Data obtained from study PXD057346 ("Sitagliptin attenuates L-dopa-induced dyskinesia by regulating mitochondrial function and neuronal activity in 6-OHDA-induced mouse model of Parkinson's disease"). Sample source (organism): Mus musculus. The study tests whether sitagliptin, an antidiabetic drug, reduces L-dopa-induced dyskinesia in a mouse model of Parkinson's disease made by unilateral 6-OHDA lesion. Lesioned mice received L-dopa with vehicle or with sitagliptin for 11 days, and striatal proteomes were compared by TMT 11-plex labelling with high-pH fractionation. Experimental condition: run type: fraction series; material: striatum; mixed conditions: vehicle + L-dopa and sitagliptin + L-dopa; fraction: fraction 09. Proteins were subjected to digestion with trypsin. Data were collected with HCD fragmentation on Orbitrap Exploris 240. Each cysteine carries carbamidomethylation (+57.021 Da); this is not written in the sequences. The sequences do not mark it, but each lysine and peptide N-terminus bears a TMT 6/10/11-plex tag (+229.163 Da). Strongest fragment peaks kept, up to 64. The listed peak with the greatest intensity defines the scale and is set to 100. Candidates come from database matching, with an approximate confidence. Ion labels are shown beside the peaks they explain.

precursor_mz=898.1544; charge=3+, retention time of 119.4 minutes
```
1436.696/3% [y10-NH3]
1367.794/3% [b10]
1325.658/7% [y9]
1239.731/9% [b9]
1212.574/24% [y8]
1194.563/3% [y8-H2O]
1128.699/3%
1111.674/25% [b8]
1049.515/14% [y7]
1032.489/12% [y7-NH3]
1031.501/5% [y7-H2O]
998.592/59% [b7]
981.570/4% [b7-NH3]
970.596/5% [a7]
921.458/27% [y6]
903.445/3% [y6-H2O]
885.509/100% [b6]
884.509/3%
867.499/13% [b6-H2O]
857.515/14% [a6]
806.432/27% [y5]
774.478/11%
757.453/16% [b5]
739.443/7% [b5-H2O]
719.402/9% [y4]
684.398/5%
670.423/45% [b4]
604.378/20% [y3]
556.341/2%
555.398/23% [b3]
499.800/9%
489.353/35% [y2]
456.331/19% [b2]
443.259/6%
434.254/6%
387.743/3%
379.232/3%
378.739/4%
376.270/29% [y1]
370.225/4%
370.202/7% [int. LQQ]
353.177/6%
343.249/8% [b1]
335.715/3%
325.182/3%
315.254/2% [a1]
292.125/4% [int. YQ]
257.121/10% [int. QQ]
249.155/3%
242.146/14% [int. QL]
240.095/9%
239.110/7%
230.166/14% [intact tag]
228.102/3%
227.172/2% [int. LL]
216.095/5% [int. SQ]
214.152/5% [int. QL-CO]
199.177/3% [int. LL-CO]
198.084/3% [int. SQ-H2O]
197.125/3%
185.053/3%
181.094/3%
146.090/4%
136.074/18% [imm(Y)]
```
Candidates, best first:
1) LLVDSQLLQQLYQDSDDLK: 99%
Chemical formula: C114[13C]8H200N26[15N]2O39
Error: -12.0 ppm
Bonds covered: 18 of 18
Source protein: Spectrin alpha chain, erythrocytic 1 (Spta1, P08032)
Location: 575-593
Organism: Mus musculus
Precursor neutral mass: 2691.441 Da